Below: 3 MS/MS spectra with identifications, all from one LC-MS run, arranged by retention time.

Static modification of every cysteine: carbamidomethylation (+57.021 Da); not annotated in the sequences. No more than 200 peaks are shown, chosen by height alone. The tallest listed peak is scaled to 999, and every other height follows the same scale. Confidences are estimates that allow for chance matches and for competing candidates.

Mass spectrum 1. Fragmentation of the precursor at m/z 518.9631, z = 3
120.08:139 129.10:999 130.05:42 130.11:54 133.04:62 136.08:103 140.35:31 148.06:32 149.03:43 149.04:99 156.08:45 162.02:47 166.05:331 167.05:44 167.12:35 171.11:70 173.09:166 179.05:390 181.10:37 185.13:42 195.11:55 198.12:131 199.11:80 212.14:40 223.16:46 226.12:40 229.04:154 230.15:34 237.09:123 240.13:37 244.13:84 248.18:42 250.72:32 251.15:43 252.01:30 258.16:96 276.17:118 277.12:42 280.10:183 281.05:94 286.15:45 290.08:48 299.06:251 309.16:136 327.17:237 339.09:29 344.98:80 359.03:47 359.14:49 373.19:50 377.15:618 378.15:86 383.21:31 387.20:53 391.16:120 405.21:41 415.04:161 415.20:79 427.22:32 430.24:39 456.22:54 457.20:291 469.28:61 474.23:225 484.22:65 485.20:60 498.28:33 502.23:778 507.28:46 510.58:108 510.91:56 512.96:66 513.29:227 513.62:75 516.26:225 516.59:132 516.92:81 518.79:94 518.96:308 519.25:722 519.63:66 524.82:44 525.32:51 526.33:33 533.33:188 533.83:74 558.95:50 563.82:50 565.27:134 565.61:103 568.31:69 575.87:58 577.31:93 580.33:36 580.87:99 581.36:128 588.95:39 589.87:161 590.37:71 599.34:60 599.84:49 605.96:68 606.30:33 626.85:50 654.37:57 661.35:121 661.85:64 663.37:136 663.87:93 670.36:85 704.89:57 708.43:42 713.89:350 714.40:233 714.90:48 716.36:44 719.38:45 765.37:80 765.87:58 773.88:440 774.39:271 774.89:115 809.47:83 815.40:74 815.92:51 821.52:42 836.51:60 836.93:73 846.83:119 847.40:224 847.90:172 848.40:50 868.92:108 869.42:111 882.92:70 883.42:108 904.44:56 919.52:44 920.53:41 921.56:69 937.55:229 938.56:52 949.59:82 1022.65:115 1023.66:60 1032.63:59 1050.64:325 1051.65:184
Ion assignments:
133.04,imm C(cam)
179.05,y1
212.14,b2-H2O
230.15,b2
280.10,y2
359.14,y3-H2O
377.15,y3
378.15,y3 13C
469.28,b9^2+
512.96,parent-H2O^3+
513.29,parent-NH3^3+
513.62,parent-NH3^3+ 13C
518.96,parent^3+
524.82,b10-NH3^2+
525.32,b10-NH3^2+ 13C
533.33,b10^2+
563.82,y10^2+
568.31,b5-NH3
580.87,b11-H2O^2+
581.36,b11-NH3^2+
589.87,b11^2+
590.37,b11^2+ 13C
599.34,y11^2+
654.37,y12-H2O^2+
663.37,y12^2+
663.87,y12^2+ 13C
704.89,y13-H2O^2+
713.89,y13^2+
714.40,y13^2+ 13C
714.90,y13^2+ 13C2
937.55,b9
938.56,b9 13C
Matches:
1) KTQARPVGVKIPTC - very high
Formula: C67H119N21O19S | Backbone bonds with an ion: 9 of 13 | Taxon: Homo sapiens | Precursor neutral mass: 1553.867 Da

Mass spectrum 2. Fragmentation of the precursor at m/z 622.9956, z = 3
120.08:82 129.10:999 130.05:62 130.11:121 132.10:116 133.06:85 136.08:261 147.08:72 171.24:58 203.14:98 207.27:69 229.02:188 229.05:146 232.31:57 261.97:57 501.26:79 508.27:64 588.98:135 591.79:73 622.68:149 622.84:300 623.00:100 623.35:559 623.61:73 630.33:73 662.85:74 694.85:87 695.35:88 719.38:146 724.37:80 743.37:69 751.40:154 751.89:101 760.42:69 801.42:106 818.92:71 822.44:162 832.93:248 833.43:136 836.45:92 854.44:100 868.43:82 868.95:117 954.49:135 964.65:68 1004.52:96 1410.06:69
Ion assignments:
132.10,y1
136.08,imm Y
203.14,y2
623.00,parent^3+
630.33,b11^2+
694.85,b12^2+
695.35,b12^2+ 13C
751.40,b13^2+
751.89,b13^2+ 13C
832.93,b14^2+
833.43,b14^2+ 13C
868.43,b15^2+
Matches:
1) KVM[Oxidation]LAERRGSDELYAI - high
Formula: C80H135N23O26S | Backbone bonds with an ion: 5 of 15 | Taxon: Homo sapiens | Precursor neutral mass: 1865.965 Da

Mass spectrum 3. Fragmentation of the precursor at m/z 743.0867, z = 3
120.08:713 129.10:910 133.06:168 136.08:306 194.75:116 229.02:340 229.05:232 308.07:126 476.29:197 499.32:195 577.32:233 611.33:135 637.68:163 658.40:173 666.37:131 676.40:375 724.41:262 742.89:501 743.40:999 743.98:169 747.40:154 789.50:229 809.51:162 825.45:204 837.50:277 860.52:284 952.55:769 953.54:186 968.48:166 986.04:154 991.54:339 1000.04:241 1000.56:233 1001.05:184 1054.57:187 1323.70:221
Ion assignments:
136.08,imm Y
476.29,b4
577.32,b5
658.40,b6-H2O
676.40,b6
789.50,b7
837.50,y8-H2O
860.52,b8
952.55,y9
991.54,b19-NH3^2+
1000.04,b19^2+
Matches:
1) KAYLTVLADQATPTNRLAALP - high
Formula: C100H167N27O30 | Backbone bonds with an ion: 7 of 20 | Taxon: Homo sapiens | Precursor neutral mass: 2226.238 Da

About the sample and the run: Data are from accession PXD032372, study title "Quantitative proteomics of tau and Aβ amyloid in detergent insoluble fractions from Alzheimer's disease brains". The sample under study is from Homo sapiens. Experimental condition: material: frontal cortex; clinical group: Alzheimer's disease. The peptides come from proteins digested with Lys-N. The instrument was Orbitrap Eclipse, and the fragmentation method was HCD.